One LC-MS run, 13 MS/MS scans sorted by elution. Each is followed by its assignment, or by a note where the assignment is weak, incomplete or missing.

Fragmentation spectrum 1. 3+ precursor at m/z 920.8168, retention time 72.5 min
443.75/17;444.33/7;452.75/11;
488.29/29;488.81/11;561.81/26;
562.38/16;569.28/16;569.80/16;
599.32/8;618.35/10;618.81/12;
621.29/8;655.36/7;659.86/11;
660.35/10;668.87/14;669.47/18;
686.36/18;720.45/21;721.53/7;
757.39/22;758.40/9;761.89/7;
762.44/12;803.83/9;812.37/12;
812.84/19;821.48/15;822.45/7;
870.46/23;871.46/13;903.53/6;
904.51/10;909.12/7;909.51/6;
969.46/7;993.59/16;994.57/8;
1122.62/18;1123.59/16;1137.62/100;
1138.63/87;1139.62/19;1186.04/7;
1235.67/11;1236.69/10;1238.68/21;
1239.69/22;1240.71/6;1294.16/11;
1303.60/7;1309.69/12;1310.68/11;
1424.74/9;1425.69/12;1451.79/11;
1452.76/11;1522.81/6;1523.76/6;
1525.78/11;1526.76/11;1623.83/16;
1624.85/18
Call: (tmtpro)-ATGSVTTAELTDATPAVLASHATDR
Posterior probability: 99%
Share of listed intensity explained: 64%
Peptide ends: one end was not made by the enzyme
Interpreted peaks: y5+ = 599.32, y6+ = 686.36, y7+ = 757.39, y8+ = 870.46, y9+ = 969.46, y11+ = 1137.62, y12+ = 1238.68, y13+ = 1309.69, y13++ = 655.36, y14+ = 1424.74, y15+ = 1525.78, b4+ = 621.29, b5+ = 720.45, b6+ = 821.48, b8+ = 993.59, b9+ = 1122.62, b10+ = 1235.67, b12+ = 1451.79, b13+ = 1522.81, b13++ = 761.89, b14+ = 1623.83, b14++ = 812.37, b24++ = 1294.16, y4-H2O+ = 444.33, b7-H2O+ = 904.51, b5+ iso1 = 721.53, y7+ iso1 = 758.40, b6+ iso1 = 822.45, y8+ iso1 = 871.46, b8+ iso1 = 994.57, b9+ iso1 = 1123.59, y11+ iso1 = 1138.63, b10+ iso1 = 1236.69, y13+ iso1 = 1310.68, b12+ iso1 = 1452.76, b13+ iso1 = 1523.76, y15+ iso1 = 1526.76, b14+ iso1 = 1624.85

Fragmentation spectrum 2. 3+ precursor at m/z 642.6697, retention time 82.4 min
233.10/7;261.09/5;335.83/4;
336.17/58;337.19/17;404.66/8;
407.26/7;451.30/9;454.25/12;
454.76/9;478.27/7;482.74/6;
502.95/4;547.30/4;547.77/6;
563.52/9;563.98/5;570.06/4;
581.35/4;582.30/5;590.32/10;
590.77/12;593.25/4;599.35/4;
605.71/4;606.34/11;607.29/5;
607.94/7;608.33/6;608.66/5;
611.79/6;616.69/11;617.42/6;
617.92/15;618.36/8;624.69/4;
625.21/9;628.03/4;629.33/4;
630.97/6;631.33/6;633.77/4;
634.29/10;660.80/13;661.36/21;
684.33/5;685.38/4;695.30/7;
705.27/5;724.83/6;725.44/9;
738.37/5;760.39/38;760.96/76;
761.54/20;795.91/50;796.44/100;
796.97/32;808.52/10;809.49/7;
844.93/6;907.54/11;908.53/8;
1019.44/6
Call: (tmtpro)-DFQLVGEQVQAAPYG
Posterior probability: 90%
Share of listed intensity explained: 31%
Peptide ends: one end was not made by the enzyme
Interpreted peaks: y3+ = 336.17, y4+ = 407.26, y5+ = 478.27, y6+ = 606.34, y7+ = 705.27, y10+ = 1019.44, b3+ = 695.30, b4+ = 808.52, b5+ = 907.54, b7++ = 547.30, b9++ = 661.36, b11++ = 760.39, b12++ = 795.91, y6+ iso1 = 607.29, b5+ iso1 = 908.53

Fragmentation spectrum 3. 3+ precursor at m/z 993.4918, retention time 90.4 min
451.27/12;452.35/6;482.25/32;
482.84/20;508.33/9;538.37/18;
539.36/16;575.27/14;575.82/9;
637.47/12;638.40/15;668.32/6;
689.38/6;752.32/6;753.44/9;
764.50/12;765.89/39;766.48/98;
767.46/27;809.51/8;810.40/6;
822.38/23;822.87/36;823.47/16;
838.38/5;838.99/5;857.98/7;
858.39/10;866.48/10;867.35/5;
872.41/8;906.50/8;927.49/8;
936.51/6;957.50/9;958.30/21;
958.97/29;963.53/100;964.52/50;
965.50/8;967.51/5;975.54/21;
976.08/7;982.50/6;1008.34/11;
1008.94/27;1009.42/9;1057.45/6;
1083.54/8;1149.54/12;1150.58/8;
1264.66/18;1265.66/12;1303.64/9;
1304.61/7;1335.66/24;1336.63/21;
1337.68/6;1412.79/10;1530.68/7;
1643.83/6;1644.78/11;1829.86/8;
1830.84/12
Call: (tmtpro)-EFTAGGDTGYNLIADWPGGDEGK(tmtpro)
Posterior probability: 99%
Share of listed intensity explained: 52%
Peptide ends: one end was not made by the enzyme
Interpreted peaks: y1+ = 451.27, y2+ = 508.33, y3+ = 637.47, y4+ = 752.32, y5+ = 809.51, y6+ = 866.48, y7+ = 963.53, y7++ = 482.25, y8++ = 575.27, y9+ = 1264.66, y10+ = 1335.66, y10++ = 668.32, y13++ = 838.38, b4+ = 753.44, b7+ = 982.50, b8+ = 1083.54, b10+ = 1303.64, b12+ = 1530.68, b12++ = 765.89, b13+ = 1643.83, b13++ = 822.87, b14++ = 858.39, b15+ = 1829.86, b16++ = 1008.94, b15-H2O++ = 906.50, y8+ or y20++ = 1149.54, y7+ iso1 = 964.52, y9+ iso1 = 1265.66, b10+ iso1 = 1304.61, y10+ iso1 = 1336.63

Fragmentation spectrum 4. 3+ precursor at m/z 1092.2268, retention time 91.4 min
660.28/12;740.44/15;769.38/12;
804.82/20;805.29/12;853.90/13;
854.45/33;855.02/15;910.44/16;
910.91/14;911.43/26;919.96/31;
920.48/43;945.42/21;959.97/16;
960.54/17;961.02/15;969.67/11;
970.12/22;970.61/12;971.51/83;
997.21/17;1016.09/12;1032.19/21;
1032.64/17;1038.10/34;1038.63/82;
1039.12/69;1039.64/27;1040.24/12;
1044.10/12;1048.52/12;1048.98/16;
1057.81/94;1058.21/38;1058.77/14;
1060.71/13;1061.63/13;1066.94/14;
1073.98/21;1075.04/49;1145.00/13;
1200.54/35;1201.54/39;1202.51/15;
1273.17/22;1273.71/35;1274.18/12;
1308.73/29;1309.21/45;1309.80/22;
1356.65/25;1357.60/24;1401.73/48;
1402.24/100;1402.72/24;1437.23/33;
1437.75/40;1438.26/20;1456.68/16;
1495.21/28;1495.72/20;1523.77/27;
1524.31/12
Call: (tmtpro)-HVAGAPEDDLGLGAVLVRPDGTVAWADGPD
Posterior probability: 90%
Share of listed intensity explained: 18%
Peptide ends: one end was not made by the enzyme
Interpreted peaks: y6+ = 660.28, y12+ = 1200.54, y13+ = 1356.65, b15++ = 854.45, b16++ = 910.44, b17++ = 959.97, b18++ = 1038.10, b23++ = 1273.17, b25++ = 1401.73, b26++ = 1437.23, b5+ or b12++ = 740.44, y13+ iso1 = 1357.60

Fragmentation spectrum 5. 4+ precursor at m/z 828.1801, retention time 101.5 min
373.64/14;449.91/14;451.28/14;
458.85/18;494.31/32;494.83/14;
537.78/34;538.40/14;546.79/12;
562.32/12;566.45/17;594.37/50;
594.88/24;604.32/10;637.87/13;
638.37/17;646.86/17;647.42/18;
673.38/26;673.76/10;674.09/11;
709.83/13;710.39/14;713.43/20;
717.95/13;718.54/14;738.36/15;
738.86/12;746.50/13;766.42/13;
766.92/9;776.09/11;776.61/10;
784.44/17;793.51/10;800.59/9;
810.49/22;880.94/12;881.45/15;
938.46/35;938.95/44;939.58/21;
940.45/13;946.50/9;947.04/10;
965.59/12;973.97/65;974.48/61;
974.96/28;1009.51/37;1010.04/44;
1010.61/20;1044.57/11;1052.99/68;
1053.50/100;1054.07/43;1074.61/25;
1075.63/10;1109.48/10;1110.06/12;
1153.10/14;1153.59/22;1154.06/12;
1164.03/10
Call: (tmtpro)-EQIASTASISAADTQIGELIAEAM(ox)DK(tmtpro) plus a sodium ion in place of a proton (+21.982 Da), site not determined
Posterior probability: 90%
Interpreted peaks: y1+ = 451.28, y2+ = 566.45, y3+ = 713.43, y4+ = 784.44, y14++ = 938.95, y15++ = 973.97, y16++ = 1009.51, y17++ = 1053.50, b2+ = 562.32, b4+ = 746.50, b16++ = 946.50, b8-H2O+ = 1074.61, a3+ = 647.42, y13++ or b15-H2O++ = 880.94, y19++ or b20++ = 1153.10, b8-H2O+ iso1 = 1075.63

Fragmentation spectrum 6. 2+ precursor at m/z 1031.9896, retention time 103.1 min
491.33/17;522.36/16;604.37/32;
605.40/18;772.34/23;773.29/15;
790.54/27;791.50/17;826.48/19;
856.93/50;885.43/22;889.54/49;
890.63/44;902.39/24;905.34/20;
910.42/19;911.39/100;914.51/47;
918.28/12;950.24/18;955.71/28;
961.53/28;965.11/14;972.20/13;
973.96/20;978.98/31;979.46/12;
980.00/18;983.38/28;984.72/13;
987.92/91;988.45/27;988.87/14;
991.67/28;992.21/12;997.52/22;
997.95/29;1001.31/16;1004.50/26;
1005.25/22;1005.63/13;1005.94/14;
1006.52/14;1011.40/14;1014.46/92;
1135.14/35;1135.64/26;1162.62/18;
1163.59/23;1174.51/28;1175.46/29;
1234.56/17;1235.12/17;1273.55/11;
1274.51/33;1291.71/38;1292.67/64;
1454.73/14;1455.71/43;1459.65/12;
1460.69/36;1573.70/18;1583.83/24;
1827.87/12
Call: (tmtpro)-WLWVDGTEYQEDFA
Posterior probability: 90%
Share of listed intensity explained: 19%
Peptide ends: one end was not made by the enzyme
Interpreted peaks: y6+ = 772.34, y10+ = 1174.51, y11+ = 1273.55, y12+ = 1459.65, b1+ = 491.33, b2+ = 604.37, b3+ = 790.54, b4+ = 889.54, b5+ = 1004.50, b7+ = 1162.62, b8+ = 1291.71, b9+ = 1454.73, y6+ iso1 = 773.29, b3+ iso1 = 791.50

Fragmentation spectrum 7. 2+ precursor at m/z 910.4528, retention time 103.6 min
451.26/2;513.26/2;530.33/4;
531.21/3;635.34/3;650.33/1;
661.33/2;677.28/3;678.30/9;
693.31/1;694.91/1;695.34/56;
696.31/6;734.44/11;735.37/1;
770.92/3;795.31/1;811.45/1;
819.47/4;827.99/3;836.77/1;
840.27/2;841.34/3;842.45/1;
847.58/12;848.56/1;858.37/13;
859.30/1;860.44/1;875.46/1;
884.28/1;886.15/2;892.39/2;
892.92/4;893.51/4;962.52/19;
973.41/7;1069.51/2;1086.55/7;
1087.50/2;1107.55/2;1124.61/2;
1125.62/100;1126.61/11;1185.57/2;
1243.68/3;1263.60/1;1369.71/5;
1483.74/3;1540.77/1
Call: (tmtpro)-SGWVLDYPFNGNF
Posterior probability: 99%
Share of listed intensity explained: 85%
Peptide ends: one end was not made by the enzyme
Interpreted peaks: y6+ = 695.34, y7+ = 858.37, y8+ = 973.41, y9+ = 1086.55, y10+ = 1185.57, b3+ = 635.34, b4+ = 734.44, b5+ = 847.58, b6+ = 962.52, b7+ = 1125.62, b9+ = 1369.71, b10+ = 1483.74, b11+ = 1540.77, y6-H2O+ = 677.28, y6-NH3+ = 678.30, y7-NH3+ = 841.34, b7-H2O+ = 1107.55, a5+ = 819.47, y6+ iso1 = 696.31, b4+ iso1 = 735.37, y7-NH3+ iso1 = 842.45, b5+ iso1 = 848.56, y7+ iso1 = 859.30, y9+ iso1 = 1087.50, b7+ iso1 = 1126.61

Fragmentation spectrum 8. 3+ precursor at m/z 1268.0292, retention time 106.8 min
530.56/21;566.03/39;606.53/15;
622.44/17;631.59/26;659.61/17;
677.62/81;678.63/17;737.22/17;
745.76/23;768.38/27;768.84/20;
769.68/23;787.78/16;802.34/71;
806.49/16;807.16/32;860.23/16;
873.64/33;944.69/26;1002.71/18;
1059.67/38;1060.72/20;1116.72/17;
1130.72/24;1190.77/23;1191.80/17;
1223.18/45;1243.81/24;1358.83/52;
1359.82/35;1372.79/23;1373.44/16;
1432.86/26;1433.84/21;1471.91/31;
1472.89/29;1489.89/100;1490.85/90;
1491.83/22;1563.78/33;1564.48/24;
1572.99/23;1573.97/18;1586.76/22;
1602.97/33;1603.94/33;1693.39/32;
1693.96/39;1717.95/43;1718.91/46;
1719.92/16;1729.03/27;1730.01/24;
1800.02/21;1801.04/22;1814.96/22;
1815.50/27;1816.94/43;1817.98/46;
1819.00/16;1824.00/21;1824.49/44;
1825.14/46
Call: (tmtpro)-ITSAPVADALDLTGVASVVDIGGGQGH(ox)LVHTLLER
Posterior probability: 60%
Next best: (tmtpro)-ITSAPVADALDLTGVASVVDIGGGQGHLVH(ox)TLLER (10%); none of these (30%)
Positional isomers that this scan does not fully resolve.
Interpreted peaks under the best match: y5+ = 631.59, y6+ = 768.38, y10+ = 1190.77, y13+ = 1432.86, y14+ = 1489.89, y14++ = 745.76, y15+ = 1602.97, y16+ = 1717.95, y17+ = 1816.94, y31++ = 1563.78, b3+ = 606.53, b4+ = 677.62, b6+ = 873.64, b7+ = 944.69, b8+ = 1059.67, b9+ = 1130.72, b9++ = 566.03, b10+ = 1243.81, b10++ = 622.44, b11+ = 1358.83, b12+ = 1471.91, b13+ = 1572.99, b15+ = 1729.03, b30++ = 1586.76, b34++ = 1814.96, y9-NH3+ = 1116.72, b8++ or y4+ = 530.56, b32++ or y34++ = 1693.39, b16+ or y17-NH3+ = 1800.02, b4+ iso1 = 678.63, b8+ iso1 = 1060.72, y10+ iso1 = 1191.80, b11+ iso1 = 1359.82, y13+ iso1 = 1433.84, b12+ iso1 = 1472.89, y14+ iso1 = 1490.85, b13+ iso1 = 1573.97, y15+ iso1 = 1603.94, y16+ iso1 = 1718.91, b15+ iso1 = 1730.01, y17+ iso1 = 1817.98

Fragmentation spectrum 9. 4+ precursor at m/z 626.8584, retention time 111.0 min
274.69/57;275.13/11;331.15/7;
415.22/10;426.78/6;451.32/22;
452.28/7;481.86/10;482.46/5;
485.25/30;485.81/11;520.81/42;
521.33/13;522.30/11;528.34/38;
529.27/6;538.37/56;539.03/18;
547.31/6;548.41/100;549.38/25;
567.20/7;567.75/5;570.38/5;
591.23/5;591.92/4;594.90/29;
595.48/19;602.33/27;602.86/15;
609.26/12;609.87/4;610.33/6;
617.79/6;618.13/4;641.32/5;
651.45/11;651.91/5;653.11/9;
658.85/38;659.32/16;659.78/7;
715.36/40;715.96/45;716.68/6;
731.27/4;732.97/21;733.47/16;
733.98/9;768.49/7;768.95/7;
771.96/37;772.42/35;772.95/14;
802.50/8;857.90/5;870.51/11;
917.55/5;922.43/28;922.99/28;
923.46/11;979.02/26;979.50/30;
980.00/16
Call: (tmtpro)-STFTEVAYLLIN(deam)GELPK(tmtpro)
Posterior probability: 95%
Share of listed intensity explained: 53%
Interpreted peaks: y1+ = 451.32, y2+ = 548.41, y2++ = 274.69, y6++ = 481.86, y7++ = 538.37, y8++ = 594.90, y9++ = 651.45, y10++ = 732.97, y11++ = 768.49, b5+ = 870.51, b7++ = 520.81, b8++ = 602.33, b9++ = 658.85, b10++ = 715.36, b11++ = 771.96, b13++ = 857.90, b14++ = 922.43, b15++ = 979.50, y1+ iso1 = 452.28, y2+ iso1 = 549.38

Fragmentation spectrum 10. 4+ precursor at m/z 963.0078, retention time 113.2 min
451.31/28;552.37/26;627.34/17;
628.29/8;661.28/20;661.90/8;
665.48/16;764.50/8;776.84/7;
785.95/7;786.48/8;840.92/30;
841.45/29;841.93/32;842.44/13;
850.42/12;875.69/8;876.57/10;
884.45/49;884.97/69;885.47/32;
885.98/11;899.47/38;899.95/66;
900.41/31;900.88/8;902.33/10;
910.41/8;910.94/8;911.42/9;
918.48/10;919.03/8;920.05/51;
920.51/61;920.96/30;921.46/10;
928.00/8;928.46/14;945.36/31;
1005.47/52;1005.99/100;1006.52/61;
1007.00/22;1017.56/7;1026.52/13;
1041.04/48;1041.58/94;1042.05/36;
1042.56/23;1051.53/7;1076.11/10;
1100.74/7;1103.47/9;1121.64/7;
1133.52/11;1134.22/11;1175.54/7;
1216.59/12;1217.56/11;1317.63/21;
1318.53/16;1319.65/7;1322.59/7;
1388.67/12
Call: (tmtpro)-EM(ox)AEQVAEIFTEVIVAPEYEDGALEVLTK(tmtpro) at M+1
Posterior probability: 85%
Next best: none of these (15%)
Share of listed intensity explained: 29%
Interpreted peaks: y1+ = 451.31, y2+ = 552.37, y3+ = 665.48, y4+ = 764.50, y6+ = 1006.52, y13++ = 884.45, y14++ = 920.05, y16++ = 1026.52, b15++ = 1005.99, b16++ = 1041.04, y5-NH3+ = 876.57, y14-H2O++ = 910.94, a7+ = 1051.53

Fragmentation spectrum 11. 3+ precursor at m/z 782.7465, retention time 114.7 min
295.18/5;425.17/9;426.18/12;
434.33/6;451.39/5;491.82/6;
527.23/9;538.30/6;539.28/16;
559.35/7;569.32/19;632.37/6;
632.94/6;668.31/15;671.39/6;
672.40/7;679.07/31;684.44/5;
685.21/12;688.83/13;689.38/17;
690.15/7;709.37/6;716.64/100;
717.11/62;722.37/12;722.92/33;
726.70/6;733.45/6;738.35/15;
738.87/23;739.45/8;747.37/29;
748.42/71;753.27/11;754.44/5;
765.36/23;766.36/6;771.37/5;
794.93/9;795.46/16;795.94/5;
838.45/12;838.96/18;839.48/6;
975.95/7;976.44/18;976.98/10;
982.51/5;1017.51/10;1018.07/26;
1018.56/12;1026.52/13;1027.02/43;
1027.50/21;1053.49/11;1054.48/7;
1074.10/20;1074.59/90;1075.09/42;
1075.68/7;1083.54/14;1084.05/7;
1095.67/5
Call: (tmtpro)-SC(cam)SDIDAPLLVISQFTLY
Posterior probability: 90%
Share of listed intensity explained: 19%
Peptide ends: one end was not made by the enzyme
Interpreted peaks: y2+ = 295.18, y5+ = 671.39, y9+ = 1083.54, b6+ = 982.51, b7+ = 1053.49, b9++ = 632.37, b10++ = 688.83, b11++ = 738.87, b12++ = 794.93, b13++ = 838.45, b15++ = 976.44, b16++ = 1027.02, b16-H2O++ = 1017.51, b17-H2O++ = 1074.10, b7+ iso1 = 1054.48

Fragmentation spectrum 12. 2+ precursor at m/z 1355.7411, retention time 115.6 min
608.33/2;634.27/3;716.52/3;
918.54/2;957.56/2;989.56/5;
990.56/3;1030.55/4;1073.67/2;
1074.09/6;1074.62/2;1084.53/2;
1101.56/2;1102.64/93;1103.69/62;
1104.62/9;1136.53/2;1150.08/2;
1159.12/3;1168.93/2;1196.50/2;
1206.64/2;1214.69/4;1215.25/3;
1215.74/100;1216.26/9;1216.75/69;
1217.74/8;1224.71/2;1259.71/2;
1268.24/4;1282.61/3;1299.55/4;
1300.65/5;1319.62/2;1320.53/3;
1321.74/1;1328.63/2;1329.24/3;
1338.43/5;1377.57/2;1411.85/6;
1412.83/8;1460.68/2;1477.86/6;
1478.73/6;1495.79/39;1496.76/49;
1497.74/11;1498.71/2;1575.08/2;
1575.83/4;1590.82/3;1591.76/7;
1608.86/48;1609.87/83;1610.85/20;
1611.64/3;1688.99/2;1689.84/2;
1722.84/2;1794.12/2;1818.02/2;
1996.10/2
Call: (tmtpro)-GALGLSDAILPVYLEEISSTLSGT
Posterior probability: 90%
Share of listed intensity explained: 51%
Peptide ends: one end was not made by the enzyme
Interpreted peaks: y11+ = 1136.53, y12+ = 1299.55, y14+ = 1495.79, y15+ = 1608.86, b5+ = 716.52, b7+ = 918.54, b8+ = 989.56, b9+ = 1102.64, b10+ = 1215.74, b12+ = 1411.85, b13+ = 1575.08, y7-H2O+ = 634.27, y14-H2O+ = 1477.86, y15-H2O+ = 1590.82, b8+ iso1 = 990.56, b9+ iso1 = 1103.69, y14-H2O+ iso1 = 1478.73

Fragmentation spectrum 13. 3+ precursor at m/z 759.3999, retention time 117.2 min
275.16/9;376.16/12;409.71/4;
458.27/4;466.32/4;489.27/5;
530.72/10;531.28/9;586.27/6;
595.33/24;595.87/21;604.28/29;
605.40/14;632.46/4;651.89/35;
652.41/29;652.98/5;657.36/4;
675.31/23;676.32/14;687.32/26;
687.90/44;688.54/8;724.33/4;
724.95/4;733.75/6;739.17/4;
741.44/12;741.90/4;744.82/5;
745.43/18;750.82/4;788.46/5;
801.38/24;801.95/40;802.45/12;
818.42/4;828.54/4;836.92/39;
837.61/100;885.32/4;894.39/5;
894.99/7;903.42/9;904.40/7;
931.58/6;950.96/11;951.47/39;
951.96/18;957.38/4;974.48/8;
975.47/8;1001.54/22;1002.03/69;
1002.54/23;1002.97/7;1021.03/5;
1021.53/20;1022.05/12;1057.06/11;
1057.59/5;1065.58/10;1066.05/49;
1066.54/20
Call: (tmtpro)-DLVDALEELADLADLTGAQ
Posterior probability: 90%
Share of listed intensity explained: 43%
Peptide ends: one end was not made by the enzyme
Interpreted peaks: y3+ = 275.16, y4+ = 376.16, y5+ = 489.27, y6+ = 604.28, y7+ = 675.31, y8+ = 788.46, y9+ = 903.42, y10+ = 974.48, b3+ = 632.46, b5+ = 818.42, b6+ = 931.58, b9++ = 651.89, b10++ = 687.32, b12++ = 801.38, b13++ = 836.92, b15++ = 951.47, b16++ = 1002.03, b18++ = 1066.05, y6-H2O+ = 586.27, y7-H2O+ = 657.36, b17-H2O++ = 1021.03, y6+ iso1 = 605.40, y7+ iso1 = 676.32

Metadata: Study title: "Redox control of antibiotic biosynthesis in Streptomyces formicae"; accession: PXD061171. The sample under study is from Streptomyces formicae. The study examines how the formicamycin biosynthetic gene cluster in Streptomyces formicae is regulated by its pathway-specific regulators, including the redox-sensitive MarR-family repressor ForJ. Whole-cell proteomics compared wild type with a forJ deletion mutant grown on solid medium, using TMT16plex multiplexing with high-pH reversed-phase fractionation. Cleavage enzyme: trypsin. Instrument: Orbitrap Eclipse; fragmentation: CID. Expect fragment mass errors of up to 0.5 m/z.